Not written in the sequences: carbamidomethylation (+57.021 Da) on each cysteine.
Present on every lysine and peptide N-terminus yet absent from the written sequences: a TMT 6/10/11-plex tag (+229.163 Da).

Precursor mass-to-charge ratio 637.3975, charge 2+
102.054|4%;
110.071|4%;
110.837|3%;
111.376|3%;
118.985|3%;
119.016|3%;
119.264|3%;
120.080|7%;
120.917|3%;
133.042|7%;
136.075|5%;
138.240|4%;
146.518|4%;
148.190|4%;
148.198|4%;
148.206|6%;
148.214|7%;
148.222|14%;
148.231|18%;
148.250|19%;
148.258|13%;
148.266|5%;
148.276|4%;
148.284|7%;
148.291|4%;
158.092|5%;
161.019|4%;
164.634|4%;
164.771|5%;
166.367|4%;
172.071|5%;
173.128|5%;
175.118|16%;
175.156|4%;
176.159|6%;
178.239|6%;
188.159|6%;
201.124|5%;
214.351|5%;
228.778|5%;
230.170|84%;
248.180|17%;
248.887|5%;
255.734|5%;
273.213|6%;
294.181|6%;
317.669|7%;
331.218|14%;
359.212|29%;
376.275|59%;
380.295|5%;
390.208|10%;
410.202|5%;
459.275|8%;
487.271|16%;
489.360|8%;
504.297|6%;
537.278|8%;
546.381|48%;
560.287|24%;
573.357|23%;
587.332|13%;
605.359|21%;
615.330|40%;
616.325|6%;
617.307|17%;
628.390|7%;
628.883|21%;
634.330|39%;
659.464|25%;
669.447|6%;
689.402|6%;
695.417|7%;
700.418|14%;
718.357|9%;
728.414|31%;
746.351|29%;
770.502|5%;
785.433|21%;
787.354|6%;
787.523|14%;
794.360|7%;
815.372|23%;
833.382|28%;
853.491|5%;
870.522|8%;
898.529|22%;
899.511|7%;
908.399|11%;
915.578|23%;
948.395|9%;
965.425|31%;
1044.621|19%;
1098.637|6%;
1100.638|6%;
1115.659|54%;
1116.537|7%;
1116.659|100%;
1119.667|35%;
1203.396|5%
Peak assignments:
376.28: y1
489.36: y2
546.38: y3
659.46: y4
787.52: y5
915.58: y6
359.21: b1
487.27: b2
615.33: b3
728.41: b4
785.43: b5
770.50: y5-NH3
331.22: a1
459.28: a2
587.33: a3
700.42: a4
628.39: parent-H2O++
628.88: parent-NH3++
102.05: imm E
230.17: cleaved tag
Possible sequences:
* EQQLGLK (confidence 99%)
Modifications: only the fixed ones; Theoretical neutral mass: 1272.7807 Da; Error: -0.2 ppm; Neutral mass: 1272.780 Da; Order not shown by the fragments: none

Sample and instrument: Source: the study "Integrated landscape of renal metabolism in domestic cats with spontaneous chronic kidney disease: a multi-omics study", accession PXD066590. Species sampled: Felis catus. Sample conditions: material: kidney cortex. Protease used: trypsin. MS used: Orbitrap Fusion Lumos.